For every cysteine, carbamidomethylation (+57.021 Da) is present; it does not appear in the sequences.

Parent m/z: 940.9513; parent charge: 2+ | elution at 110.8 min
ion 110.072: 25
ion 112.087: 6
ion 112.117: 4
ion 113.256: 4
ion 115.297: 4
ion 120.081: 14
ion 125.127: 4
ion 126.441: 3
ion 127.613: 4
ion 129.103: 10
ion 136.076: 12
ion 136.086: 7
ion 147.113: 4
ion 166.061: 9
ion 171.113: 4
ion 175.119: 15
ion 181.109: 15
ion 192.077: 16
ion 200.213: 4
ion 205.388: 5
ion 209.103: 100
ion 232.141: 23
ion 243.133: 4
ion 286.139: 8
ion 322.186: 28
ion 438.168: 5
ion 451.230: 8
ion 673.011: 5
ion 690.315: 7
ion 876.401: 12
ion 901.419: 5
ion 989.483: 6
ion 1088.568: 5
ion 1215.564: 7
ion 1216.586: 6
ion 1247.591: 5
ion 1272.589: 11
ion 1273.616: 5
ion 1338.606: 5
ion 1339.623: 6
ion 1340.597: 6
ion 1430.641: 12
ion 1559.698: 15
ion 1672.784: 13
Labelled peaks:
ion	m/z
y1	175.119
y2	232.141
y6	690.315
y7	876.401
y8	989.483
y10	1215.564
y11	1272.589
y13	1430.641
y14	1559.698
y15	1672.784
b2	209.103
b3	322.186
b4	451.230
a2	181.109
internal IE	243.133
imm H	110.072
imm R-NH3	112.087
First choice: AHIEGTGPEIWNQTDGR
Assignment confidence: 99%
Elemental formula: C80H121N25O28
Calculated mass: 1879.8813 Da
Error: +3.6 ppm
Backbone bonds with an ion: 10 of 16
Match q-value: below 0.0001
From protein: Cysteine synthase (cysM, A0ABR4RA02)
Residues: 159-175
Taxon: Bordetella bronchiseptica
Neutral mass: 1879.888 Da
Order taken from the database: A1-H2, G5-T6, P8-E9, N12-D15

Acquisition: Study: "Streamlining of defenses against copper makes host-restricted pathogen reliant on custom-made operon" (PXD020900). The sample was taken from Bordetella bronchiseptica. Recorded for this sample: material: cells; medium: Stainer-Scholte medium. Cleavage enzyme: trypsin. The data come from Q Exactive.